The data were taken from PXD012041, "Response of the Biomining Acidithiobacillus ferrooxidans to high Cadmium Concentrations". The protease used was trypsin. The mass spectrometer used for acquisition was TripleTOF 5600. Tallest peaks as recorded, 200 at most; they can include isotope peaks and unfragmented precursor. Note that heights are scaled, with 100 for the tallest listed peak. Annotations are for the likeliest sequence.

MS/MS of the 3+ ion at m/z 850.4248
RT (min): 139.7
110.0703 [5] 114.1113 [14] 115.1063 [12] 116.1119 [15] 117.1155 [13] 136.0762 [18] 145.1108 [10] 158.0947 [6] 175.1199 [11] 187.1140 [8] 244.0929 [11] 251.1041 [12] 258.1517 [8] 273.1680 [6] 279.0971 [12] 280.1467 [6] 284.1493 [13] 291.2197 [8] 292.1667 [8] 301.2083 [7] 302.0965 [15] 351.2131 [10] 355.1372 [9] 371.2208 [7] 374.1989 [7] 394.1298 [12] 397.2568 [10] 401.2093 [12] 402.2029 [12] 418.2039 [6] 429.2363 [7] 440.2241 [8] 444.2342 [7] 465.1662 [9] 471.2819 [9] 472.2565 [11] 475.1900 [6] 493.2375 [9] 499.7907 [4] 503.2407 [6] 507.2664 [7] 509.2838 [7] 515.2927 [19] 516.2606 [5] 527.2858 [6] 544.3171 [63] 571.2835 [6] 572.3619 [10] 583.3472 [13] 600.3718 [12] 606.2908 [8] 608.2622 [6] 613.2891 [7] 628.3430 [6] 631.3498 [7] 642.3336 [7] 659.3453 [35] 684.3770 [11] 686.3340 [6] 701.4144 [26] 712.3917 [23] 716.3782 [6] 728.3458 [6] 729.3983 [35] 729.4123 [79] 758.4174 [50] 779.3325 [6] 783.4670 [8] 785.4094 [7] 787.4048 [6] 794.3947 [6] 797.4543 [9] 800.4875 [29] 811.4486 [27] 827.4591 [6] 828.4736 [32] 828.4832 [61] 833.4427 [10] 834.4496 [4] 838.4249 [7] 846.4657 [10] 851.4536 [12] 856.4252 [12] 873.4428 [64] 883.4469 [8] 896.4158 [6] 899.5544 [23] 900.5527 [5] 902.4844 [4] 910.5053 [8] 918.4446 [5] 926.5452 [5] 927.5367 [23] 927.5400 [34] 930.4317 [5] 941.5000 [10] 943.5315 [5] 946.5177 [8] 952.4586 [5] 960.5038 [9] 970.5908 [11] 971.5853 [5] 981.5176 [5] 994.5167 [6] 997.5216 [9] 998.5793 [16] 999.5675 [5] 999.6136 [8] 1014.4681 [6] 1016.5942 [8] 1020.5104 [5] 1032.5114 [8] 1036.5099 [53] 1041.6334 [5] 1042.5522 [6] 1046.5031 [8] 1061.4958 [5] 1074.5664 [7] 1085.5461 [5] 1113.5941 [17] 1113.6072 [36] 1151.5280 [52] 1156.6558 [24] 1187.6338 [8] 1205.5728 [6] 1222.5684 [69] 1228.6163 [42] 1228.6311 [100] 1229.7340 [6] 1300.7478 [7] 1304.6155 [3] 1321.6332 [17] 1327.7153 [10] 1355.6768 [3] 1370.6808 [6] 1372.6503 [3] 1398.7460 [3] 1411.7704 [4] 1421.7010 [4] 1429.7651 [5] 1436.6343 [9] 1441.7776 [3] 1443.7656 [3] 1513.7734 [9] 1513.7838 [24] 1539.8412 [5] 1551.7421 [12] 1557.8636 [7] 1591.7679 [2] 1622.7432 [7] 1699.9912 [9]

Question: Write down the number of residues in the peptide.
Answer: 20 residues in total.

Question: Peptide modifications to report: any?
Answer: Yep: an iTRAQ 4-plex tag on the N-terminus.

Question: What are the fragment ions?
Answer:
y1+ +R 175.1199
y4+ +QQI 544.3171
y5+ +D 659.3453
y6+ +V 758.4174
y7+ +D 873.4428
y8+ +Y 1036.5099
y9+ +D 1151.5280
y10+ +A 1222.5684
y11+ +V 1321.6332
y12+ +D 1436.6343
y14+ +AD 1622.7432
b1+ +(itraq4)-R 301.2083
b3+ +LW 600.3718
b4+ +E 729.4123
b5+ +V 828.4832
b6+ +V 927.5400
b7+ +A 998.5793
b7++ 499.7907
b8+ +D 1113.6072
b9+ +D 1228.6311
b10+ +V 1327.7153
b11+ +A 1398.7460
b12+ +D 1513.7734
y1-NH3+ 158.0947
y4-NH3+ 527.2858
y7-NH3+ 856.4252
y11-NH3+ 1304.6155
b3-NH3+ 583.3472
b4-NH3+ 712.3917
b5-NH3+ 811.4486
a4+ 701.4144
a5+ 800.4875
a6+ 899.5544
a7+ 970.5908
int(DQ) 244.0929
int(DY-CO) 251.1041
int(DY) 279.0971
int(ADD) 302.0965
immonium Y 136.0762
reporter ion 114.1113
reporter ion 115.1063
reporter ion 116.1119
reporter ion 117.1155
a6+ isotope 900.5527

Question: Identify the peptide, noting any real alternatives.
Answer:
1. (itraq4)-RLWEVVADDVADYDVDQQIR: 99%

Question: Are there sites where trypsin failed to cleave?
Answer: 1: after R1.

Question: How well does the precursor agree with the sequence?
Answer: By calculation the m/z is 850.4299, which means an error of -6.0 ppm.

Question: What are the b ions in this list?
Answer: b1, b3, b4, b5, b6, b7, b8, b9, b10, b11 and b12.